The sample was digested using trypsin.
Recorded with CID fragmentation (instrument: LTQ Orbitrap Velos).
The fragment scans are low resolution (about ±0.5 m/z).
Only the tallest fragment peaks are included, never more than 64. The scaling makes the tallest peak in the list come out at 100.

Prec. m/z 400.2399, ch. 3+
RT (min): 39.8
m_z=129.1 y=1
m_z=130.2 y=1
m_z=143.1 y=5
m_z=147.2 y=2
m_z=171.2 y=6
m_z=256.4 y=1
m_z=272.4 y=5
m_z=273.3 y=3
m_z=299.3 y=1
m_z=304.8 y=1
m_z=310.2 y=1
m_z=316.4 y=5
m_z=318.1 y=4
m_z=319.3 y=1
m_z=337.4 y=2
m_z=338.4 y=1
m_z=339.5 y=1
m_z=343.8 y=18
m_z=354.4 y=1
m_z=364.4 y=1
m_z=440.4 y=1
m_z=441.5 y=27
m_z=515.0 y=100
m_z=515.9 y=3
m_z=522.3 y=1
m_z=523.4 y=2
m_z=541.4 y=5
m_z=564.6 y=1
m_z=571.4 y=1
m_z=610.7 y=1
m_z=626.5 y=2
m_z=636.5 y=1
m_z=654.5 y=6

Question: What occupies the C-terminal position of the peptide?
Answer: The residue is arginine (R).

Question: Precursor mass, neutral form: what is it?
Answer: Neutral mass = 3 × (m/z − 1.00728) = 1197.698 Da.

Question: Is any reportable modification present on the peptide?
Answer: Yes, namely a heavy SILAC label on R4 and a heavy SILAC label on R10.

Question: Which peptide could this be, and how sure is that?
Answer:
#1 GLQR(+10.01)GIHEIR(+10.01) [90%]

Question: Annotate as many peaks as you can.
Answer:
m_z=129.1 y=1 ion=n/a
m_z=130.2 y=1 ion=n/a
m_z=143.1 y=5 ion=a2
m_z=147.2 y=2 ion=n/a
m_z=171.2 y=6 ion=b2
m_z=256.4 y=1 ion=n/a
m_z=272.4 y=5 ion=n/a
m_z=273.3 y=3 ion=n/a
m_z=299.3 y=1 ion=n/a
m_z=304.8 y=1 ion=n/a
m_z=310.2 y=1 ion=n/a
m_z=316.4 y=5 ion=n/a
m_z=318.1 y=4 ion=b6(2+)
m_z=319.3 y=1 ion=n/a
m_z=337.4 y=2 ion=n/a
m_z=338.4 y=1 ion=n/a
m_z=339.5 y=1 ion=n/a
m_z=343.8 y=18 ion=y8(3+)
m_z=354.4 y=1 ion=n/a
m_z=364.4 y=1 ion=n/a
m_z=440.4 y=1 ion=n/a
m_z=441.5 y=27 ion=n/a
m_z=515.0 y=100 ion=y8(2+)
m_z=515.9 y=3 ion=n/a
m_z=522.3 y=1 ion=n/a
m_z=523.4 y=2 ion=n/a
m_z=541.4 y=5 ion=n/a
m_z=564.6 y=1 ion=n/a
m_z=571.4 y=1 ion=n/a
m_z=610.7 y=1 ion=n/a
m_z=626.5 y=2 ion=n/a
m_z=636.5 y=1 ion=n/a
m_z=654.5 y=6 ion=n/a

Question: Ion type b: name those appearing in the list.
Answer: b2 and b6.